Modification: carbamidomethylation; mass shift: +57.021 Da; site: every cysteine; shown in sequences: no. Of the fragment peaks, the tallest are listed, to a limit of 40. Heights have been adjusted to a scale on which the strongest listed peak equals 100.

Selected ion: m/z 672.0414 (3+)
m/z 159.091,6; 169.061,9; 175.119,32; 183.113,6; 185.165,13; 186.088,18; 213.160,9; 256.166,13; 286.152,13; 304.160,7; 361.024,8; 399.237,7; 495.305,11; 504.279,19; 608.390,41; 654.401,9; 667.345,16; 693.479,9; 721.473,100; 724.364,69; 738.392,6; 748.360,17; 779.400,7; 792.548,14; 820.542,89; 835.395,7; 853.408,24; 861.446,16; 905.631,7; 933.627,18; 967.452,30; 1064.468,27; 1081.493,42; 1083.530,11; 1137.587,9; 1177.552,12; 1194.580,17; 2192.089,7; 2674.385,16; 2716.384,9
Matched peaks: y1 (175.119), int. LV-CO (185.165), int. LV (213.160), y2-H2O (286.152), y2 (304.160), b4 (495.305), y4 (504.279), b5 (608.390), y5 (667.345), a6 (693.479), b6 (721.473), y6 (724.364), a7 (792.548), b7 (820.542), y7-H2O (835.395), y7 (853.408), a8 (905.631), b8 (933.627), y8 (967.452), y9-NH3 (1064.468), y9 (1081.493), y10-NH3 (1177.552), y10 (1194.580)
Putative peptide: QRPIILVLNNEGYTVER
Confidence in the match: 99%
Molecular formula: C89H148N26O27
Matched intensity: 78%
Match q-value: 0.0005
Observed mass: 2013.102 Da

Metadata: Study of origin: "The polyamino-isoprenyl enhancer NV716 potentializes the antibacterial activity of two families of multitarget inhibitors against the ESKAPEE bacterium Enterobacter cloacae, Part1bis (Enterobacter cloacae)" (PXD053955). Sample: Enterobacter cloacae. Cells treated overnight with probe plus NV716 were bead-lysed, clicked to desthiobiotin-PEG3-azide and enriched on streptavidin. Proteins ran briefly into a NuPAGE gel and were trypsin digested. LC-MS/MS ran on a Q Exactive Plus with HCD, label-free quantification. Experimental condition: strain: ATCC 23355; material: cell lysate; extract: streptavidin enrichment of click-labelled proteins. Peptides were produced with trypsin as the protease. Instrument for these spectra: Q Exactive Plus. Fragment peaks have been charge-reduced to 1+ wherever their charge could be determined.